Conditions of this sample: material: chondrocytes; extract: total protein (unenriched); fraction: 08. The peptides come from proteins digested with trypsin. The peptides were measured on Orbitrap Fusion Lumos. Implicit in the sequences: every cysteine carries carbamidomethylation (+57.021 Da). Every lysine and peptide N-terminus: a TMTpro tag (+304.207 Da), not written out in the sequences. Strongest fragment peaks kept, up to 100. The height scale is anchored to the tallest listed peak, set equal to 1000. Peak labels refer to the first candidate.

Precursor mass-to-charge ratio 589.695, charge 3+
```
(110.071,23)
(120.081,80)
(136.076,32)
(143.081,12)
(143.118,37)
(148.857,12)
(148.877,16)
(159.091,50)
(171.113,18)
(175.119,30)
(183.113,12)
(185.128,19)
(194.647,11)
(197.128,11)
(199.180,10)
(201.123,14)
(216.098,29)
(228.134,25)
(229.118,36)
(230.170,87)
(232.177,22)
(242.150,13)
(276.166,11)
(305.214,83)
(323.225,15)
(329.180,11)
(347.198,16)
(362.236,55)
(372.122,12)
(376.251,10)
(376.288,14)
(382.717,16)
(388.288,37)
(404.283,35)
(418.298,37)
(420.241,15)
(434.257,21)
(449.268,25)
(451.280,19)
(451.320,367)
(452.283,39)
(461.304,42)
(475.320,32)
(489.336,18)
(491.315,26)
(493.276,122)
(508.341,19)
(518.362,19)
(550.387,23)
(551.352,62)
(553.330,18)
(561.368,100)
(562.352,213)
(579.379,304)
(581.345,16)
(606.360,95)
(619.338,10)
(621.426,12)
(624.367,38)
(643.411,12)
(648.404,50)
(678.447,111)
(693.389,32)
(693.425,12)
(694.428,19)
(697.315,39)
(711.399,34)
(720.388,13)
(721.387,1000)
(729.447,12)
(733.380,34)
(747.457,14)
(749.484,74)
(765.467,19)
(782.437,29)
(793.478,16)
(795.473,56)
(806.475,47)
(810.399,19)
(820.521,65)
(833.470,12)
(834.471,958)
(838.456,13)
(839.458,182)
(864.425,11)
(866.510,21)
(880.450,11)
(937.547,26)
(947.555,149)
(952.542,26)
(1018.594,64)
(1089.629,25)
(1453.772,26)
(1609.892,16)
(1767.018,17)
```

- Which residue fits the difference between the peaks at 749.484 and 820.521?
  The two peaks differ by 71.037; this matches alanine (A), residue mass 71.037.

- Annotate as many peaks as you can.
  143.081 int. AA, 143.118 int. AV-CO, 171.113 int. AV, 185.128 int. IA, 201.123 int. ID-CO, 228.134 int. VQ, 229.118 int. ID, 242.150 int. AAV, 305.214 tag ion, 362.236 b1+, 451.320 y1+, 493.276 b2+, 561.368 y2-H2O+, 562.352 y2-NH3+, 579.379 y2+, 606.360 b3+, 678.447 y3+, 693.389 a4+, 721.387 b4+, 749.484 y4+, 806.475 a5+, 820.521 y5+, 834.471 b5+, 947.555 b6+, 1018.594 b7+, 1089.629 b8+

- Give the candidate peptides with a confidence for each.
  GMIDLIAAVQK (prob. 0.99)

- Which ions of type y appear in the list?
  y1, y2, y3, y4 and y5.